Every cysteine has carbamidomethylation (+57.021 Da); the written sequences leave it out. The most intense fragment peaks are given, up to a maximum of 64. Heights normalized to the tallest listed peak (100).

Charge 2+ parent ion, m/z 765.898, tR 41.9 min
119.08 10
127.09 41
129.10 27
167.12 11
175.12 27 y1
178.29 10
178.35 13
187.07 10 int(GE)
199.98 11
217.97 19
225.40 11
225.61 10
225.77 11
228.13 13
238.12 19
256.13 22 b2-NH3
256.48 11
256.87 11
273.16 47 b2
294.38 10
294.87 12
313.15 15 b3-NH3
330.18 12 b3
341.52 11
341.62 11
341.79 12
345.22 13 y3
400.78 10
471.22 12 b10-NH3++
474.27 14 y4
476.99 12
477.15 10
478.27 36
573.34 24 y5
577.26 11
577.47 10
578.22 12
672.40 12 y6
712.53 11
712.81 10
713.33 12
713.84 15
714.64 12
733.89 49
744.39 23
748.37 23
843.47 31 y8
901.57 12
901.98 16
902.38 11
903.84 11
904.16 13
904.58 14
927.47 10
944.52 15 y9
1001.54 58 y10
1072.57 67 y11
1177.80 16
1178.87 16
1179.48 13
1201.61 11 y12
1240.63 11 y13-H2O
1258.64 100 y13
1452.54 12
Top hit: [Carbamyl]-TKGEAGTGNVVEAVR 80%
Precursor neutral mass: 1529.781 Da

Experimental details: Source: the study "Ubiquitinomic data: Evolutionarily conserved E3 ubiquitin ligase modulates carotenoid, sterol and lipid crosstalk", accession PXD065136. Material from Phaffia rhodozyma was analysed. Sample conditions: strain: CBS 6938; material: cells; time: 12 h culture; extract: K-ε-GG ubiquitin remnant peptide enrichment. Enzyme used for proteolysis: trypsin. Setup: Q Exactive HF-X, HCD.